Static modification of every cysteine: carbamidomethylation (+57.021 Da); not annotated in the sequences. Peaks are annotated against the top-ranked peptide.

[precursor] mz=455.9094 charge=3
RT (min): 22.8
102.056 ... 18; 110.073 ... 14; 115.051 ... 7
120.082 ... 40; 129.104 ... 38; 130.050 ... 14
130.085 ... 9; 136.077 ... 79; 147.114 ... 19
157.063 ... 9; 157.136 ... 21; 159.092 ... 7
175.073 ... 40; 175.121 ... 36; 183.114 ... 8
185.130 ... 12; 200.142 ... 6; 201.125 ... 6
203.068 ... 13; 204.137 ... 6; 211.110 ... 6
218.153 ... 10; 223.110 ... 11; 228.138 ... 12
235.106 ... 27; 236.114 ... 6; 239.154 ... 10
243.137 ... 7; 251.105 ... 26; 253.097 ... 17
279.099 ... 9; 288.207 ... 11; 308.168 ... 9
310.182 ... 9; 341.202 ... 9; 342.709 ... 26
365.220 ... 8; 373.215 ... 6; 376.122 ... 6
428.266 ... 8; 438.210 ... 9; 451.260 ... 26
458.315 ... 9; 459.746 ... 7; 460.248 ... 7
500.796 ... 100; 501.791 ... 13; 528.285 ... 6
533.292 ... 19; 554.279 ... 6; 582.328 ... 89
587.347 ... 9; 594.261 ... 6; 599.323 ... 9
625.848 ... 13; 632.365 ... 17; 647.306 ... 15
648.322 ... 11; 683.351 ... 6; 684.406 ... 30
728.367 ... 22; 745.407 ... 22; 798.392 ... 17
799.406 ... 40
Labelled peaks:
| m/z | ion |
|---|---|
| 175.12 | y1 |
| 745.41 | y6 |
| 451.26 | y7(2+) |
| 500.80 | y8(2+) |
| 582.33 | y9(2+) |
| 625.85 | y10(2+) |
| 203.07 | b2 |
| 175.07 | a2 |
| 136.08 | imm(Y) |
Interpretation: DSYVRPCTLVR
How sure: very strong
PTMs: only the fixed ones
Monoisotopic mass: 1364.6871 Da
Explained intensity: 37%
Backbone bonds with an ion: 6 of 10
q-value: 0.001
Protein match: PHD finger-like domain-containing protein 5A (PHF5A, Q7RTV0)
Location: 34-44
Peptide ends: one end was not made by the enzyme

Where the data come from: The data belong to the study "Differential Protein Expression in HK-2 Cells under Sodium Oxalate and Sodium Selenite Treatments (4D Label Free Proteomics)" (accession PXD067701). The sample was obtained from Homo sapiens. Proteins were digested with trypsin. MS2 spectra: HCD, acquired on Q Exactive.